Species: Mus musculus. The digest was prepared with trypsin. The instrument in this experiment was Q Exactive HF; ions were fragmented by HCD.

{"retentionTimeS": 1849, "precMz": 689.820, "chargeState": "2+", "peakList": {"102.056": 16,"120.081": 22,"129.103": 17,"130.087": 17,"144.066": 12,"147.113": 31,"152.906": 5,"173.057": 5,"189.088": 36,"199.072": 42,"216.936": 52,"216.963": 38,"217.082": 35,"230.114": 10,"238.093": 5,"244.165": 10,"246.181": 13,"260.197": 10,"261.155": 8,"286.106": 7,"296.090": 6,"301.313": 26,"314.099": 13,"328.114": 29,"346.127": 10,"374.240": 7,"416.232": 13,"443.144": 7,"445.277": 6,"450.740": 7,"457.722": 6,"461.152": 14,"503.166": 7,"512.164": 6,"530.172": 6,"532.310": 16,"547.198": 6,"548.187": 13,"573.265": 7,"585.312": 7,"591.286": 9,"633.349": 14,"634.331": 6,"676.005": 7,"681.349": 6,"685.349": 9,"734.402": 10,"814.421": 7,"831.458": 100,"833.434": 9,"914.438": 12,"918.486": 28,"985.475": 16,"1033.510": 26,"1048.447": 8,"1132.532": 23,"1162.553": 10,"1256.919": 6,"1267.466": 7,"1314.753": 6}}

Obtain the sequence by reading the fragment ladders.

Converting the precursor at m/z 689.820 (2+) to neutral mass gives 1377.625 Da.

Series: y; read from: C-terminus; start: water plus a proton (19.018):
y1 147.113: +128.095 = K
y2 260.197: +113.084 = L/I
y3 374.240: +114.043 = N
y4 445.277: +71.037 = A
y5 532.310: +87.033 = S
y7 734.402: +202.092 = possibly A + M, or C + V, or T + T (order not shown)
y8 831.458: +97.056 = P
y9 918.486: +87.028 = S
y10 1033.510: +115.024 = possibly D
y11 1162.553: +129.043 = E
The whole peptide (MH+) lies 216.08 above the last y ion, matching possibly C + L/I, or D + T, or E + S (order not shown)

The b series is read from the N-terminus and starts from a proton (1.007):
b2 217.082: +216.075 = possibly C + L/I, or D + T, or E + S (order not shown)
b3 346.127: +129.045 = E
b4 461.152: +115.025 = possibly D
b5 548.187: +87.035 = S

These steps get as far as (216.075 Da)E(115.025 Da)SP(202.092 Da)SANLK, leaving the gaps open. L is written for L/I.

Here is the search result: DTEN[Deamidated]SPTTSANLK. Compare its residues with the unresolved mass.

216.075: DT, 216.075 by calculation
115.025: N[Deamidated], 115.027 by calculation
202.092: TT, 202.095 by calculation
Calculated mass 1377.626 Da; observed 1377.625 Da.

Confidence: 99%
Assigned peaks:
| m/z | ion |
|---|---|
| 102.056 | imm(E) |
| 129.103 | y1-H2O |
| 130.087 | y1-NH3 |
| 147.113 | y1 |
| 189.088 | a2 |
| 199.072 | b2-H2O |
| 217.082 | b2 |
| 260.197 | y2 |
| 328.114 | b3-H2O |
| 346.127 | b3 |
| 374.240 | y3 |
| 416.232 | y8(2+) |
| 443.144 | b4-H2O |
| 445.277 | y4 |
| 450.740 | y9-H2O(2+) |
| 461.152 | b4 |
| 530.172 | b5-H2O |
| 532.310 | y5 |
| 548.187 | b5 |
| 573.265 | y11-NH3(2+) |
| 734.402 | y7 |
| 831.458 | y8 |
| 918.486 | y9 |
| 1033.510 | y10 |
| 1162.553 | y11 |